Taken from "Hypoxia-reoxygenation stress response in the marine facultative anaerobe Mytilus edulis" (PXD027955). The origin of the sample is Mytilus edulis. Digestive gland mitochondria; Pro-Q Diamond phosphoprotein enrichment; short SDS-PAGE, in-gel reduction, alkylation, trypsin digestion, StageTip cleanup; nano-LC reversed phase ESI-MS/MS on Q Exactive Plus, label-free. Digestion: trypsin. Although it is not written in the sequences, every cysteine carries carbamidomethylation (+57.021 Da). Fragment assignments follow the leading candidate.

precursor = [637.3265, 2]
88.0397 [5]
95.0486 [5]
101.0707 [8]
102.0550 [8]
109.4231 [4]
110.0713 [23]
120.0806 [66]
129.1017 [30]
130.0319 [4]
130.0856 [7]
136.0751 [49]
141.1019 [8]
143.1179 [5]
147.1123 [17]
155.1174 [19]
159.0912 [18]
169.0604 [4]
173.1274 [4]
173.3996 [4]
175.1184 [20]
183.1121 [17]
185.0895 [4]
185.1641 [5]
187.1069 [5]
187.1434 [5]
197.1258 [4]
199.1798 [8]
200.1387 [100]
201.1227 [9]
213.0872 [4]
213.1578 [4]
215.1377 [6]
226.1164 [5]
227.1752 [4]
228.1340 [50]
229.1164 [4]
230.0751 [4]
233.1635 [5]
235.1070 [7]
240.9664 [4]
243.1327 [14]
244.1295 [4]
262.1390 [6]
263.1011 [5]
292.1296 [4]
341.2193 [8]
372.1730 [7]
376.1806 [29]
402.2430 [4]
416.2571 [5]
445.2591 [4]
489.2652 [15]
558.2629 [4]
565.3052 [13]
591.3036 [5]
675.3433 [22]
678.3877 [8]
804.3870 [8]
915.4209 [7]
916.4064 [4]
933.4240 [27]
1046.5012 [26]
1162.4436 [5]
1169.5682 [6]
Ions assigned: y1 +K 147.1123, y2 +D 262.1390, y3 +N 376.1806, y4 +I 489.2652, y5 +W 675.3433, y6 +E 804.3870, y7 +E 933.4240, y8 +I 1046.5012, b2 +NL 228.1340, b3 +I 341.2193, y1-H2O 129.1017, y1-NH3 130.0856, y2-H2O 244.1295, y7-H2O 915.4209, y7-NH3 916.4064, a2 200.1387, int. LI-CO 199.1798, int. IE-CO 215.1377, int. LI 227.1752, int. ND 230.0751, int. IE 243.1327, int. IEE 372.1730, imm D 88.0397, imm E 102.0550, imm W 159.0912
Call: NLIEEWINDK
Est. probability: 99%
PTMs: none
Molecular formula: C57H88N14O19
Monoisotopic mass: 1272.6350 Da
Error: +2.7 ppm
Explained intensity: 54%
From protein: alkaline phosphatase (MEDL_55813, A0A8S3UCU8)
Location: 251-260
Residues whose order the peaks leave open: N1-L2